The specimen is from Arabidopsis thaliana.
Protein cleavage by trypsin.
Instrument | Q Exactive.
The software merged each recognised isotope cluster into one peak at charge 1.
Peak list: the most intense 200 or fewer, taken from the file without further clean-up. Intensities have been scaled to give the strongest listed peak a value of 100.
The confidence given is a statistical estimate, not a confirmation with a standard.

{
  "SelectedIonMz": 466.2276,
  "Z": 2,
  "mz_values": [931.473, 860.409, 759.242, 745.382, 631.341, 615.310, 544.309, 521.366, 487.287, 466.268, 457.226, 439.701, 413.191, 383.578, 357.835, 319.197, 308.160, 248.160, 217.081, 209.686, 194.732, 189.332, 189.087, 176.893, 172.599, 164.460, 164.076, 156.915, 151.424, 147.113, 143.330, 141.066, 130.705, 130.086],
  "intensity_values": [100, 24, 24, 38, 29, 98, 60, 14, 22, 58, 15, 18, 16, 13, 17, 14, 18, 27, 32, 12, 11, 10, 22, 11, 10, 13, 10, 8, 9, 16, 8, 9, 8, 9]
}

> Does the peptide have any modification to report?
No, none.

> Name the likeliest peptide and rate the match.
ADNSGPAATK
Certainty: 0.99

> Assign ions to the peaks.
mz,ion
130.086,y1-NH3
147.113,y1
248.160,y2
319.197,y3
457.226,precursor-H2O²⁺
487.287,y5
544.309,y6
631.341,y7
745.382,y8
860.409,y9

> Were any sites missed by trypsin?
Count: 0.